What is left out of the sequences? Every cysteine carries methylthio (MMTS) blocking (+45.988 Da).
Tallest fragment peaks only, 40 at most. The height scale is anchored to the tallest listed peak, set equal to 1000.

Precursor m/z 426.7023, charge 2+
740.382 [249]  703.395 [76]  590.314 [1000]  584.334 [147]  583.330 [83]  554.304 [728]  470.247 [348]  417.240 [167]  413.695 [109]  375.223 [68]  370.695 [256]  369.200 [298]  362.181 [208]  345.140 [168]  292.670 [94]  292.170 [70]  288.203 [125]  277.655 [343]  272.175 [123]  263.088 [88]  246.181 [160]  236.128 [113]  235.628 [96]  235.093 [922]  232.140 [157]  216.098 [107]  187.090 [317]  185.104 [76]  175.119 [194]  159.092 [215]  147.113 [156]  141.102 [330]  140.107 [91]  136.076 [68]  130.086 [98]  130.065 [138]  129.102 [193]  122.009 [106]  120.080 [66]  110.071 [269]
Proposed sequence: CLSQEVK
Estimated probability: 99%
Modified residues: only the fixed ones
Elemental formula: C34H61N9O12S2
Precursor error: +2.3 ppm
Bonds covered: 5 of 6
Source protein: Rab GTPase-binding effector protein 2 (Rabep2, Q62835)
Residues: 357-363
Order not fixed by the main ion series: S3-Q4
Fragment assignments: 122.009 (a_1), 129.102 (y_1-H2O), 130.086 (y_1-NH3), 147.113 (y_1), 235.093 (a_2), 246.181 (y_2), 263.088 (b_2), 345.140 (int SQE), 375.223 (y_3), 590.314 (y_5), 703.395 (y_6)

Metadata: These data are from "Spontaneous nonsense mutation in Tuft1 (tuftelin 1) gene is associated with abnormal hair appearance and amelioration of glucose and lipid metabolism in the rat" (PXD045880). The sample comes from Rattus norvegicus. Conditions of this sample: strain: BXH6 recombinant inbred; material: liver; genotype: Tuft1 nonsense mutant. The digesting enzyme was trypsin. The spectra come from Orbitrap Exploris 480, and fragmentation was by HCD.